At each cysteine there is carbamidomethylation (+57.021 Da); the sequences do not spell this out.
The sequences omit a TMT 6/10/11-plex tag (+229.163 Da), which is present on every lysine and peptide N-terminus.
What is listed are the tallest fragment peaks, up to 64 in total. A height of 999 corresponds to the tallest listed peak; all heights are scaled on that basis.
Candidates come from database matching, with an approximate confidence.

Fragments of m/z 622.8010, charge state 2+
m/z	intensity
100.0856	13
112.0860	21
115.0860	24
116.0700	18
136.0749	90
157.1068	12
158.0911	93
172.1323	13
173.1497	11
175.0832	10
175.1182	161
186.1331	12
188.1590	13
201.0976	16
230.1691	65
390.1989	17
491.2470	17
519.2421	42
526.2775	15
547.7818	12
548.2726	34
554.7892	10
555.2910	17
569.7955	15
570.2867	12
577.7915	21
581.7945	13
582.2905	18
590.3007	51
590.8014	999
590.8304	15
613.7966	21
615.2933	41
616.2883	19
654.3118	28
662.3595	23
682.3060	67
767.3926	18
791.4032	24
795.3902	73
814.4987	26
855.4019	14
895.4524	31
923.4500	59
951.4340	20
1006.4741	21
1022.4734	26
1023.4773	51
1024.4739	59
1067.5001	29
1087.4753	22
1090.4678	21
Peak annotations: 112.0860 Imm-R-NH3 | 136.0749 Imm-Y | 157.1068 y1-H2O | 158.0911 y1-NH3 | 175.1182 y1 | 230.1691 whole tag | 390.1989 b1 | 491.2470 a2 | 519.2421 b2 | 590.8014 precursor-CH4SO++ | 613.7966 precursor-H2O++ | 654.3118 a3 | 662.3595 y5-CH4SO | 682.3060 b3 | 767.3926 a4 | 791.4032 y6-CH4SO | 795.3902 b4 | 855.4019 y6 | 895.4524 a5 | 923.4500 b5
Proposed sequence: CEYLQM[+15.9949]R (0.99)
Molecular formula: C49[13C]4H86N13[15N]O16S2 | Calculated mass: 1243.5892 Da | Matched intensity: 73% | Bonds covered: 6 of 6 | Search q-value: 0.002 | Precursor neutral mass: 1243.587 Da | Order not shown by the fragments: none

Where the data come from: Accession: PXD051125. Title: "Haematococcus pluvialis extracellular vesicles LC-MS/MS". Digestion: trypsin.